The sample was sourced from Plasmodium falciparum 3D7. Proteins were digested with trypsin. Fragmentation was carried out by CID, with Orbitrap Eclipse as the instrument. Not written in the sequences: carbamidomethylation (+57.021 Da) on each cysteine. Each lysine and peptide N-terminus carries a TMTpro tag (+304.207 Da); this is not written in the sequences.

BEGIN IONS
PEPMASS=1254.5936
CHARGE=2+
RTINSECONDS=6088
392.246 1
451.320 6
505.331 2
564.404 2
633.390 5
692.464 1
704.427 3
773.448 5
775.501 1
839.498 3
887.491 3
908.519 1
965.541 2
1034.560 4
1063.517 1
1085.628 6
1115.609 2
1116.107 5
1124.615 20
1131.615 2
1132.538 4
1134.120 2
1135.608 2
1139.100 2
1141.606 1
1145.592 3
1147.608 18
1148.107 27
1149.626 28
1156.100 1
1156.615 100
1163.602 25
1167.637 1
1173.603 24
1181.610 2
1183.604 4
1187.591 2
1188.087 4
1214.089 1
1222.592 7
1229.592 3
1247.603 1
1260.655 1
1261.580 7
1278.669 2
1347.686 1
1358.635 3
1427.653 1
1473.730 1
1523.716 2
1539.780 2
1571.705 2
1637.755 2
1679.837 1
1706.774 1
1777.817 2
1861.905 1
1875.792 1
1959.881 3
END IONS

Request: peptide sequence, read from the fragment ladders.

Precursor m/z 1254.5936, charge 2+, neutral mass 2507.173 Da.

y series (read from the C-terminus; start 19.018, water plus a proton):
y1 451.320: +432.302 = K(+304.21)
y2 564.404: +113.084 = L/I
y3 692.464: +128.060 = Q
y4 839.498: +147.034 = M(+15.99)
y ion 1063.517: +224.019 = a gap, left open
y ion 1247.603: +184.086 = a gap that fits P + S (order open)
y ion 1523.716: +276.113 = a gap that fits E + F (order open)
y ion 1637.755: +114.039 = N
y ion 1875.792: +238.037 = a gap, left open
From the last y ion to the whole peptide (MH+): 632.39 = a gap, left open

Reading from the N-terminal end, the b series starts at a proton (1.007):
b1 392.246: +391.239 = S with the terminal +304.21
b2 505.331: +113.085 = L/I
b3 633.390: +128.059 = Q
b4 704.427: +71.037 = A
b ion 1132.538: +428.111 = a gap, left open
b ion 1261.580: +129.042 = E
b ion 1358.635: +97.055 = P

The complement of y 1637.755 lies 167.01 from b 704.427: S(+79.97)
The complement of y 1523.716 lies 147.07 from b 1132.538: F
The complement of y 1063.517 lies 87.04 from b 1358.635: S

Reading, N- to C-terminus: SLQAS(ph)NFEPS<224.019>M(ox)QLK (unresolved stretches are given as masses). Any L could be I.

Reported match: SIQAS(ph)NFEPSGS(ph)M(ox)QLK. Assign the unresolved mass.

224.019: GS(ph), 224.020 by calculation
Whole peptide: calculated 2507.167 Da, measured 2507.173.

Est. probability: 99%
Assignments: 451.320 = y1, 564.404 = y2, 692.464 = y3, 839.498 = y4, 1063.517 = y6, 1247.603 = y8, 1523.716 = y10, 1637.755 = y11, 1875.792 = y13, 392.246 = b1, 505.331 = b2, 633.390 = b3, 704.427 = b4, 1132.538 = b7, 1261.580 = b8, 1358.635 = b9, 775.501 = y4-64, 908.519 = y5-98, 965.541 = y6-98, 1149.626 = y8-98, 1183.604 = y8-64, 1229.592 = y8-18, 1278.669 = y9-98, 1539.780 = y11-98, 1706.774 = y12-98, 1777.817 = y13-98, 773.448 = b5-98, 887.491 = b6-98, 1034.560 = b7-98, 1163.602 = b8-98, 1260.655 = b9-98, 1347.686 = b10-98, 1427.653 = b10-18, 1571.705 = b12-98, 1959.881 = b15-98, 1222.592 = parent-64^2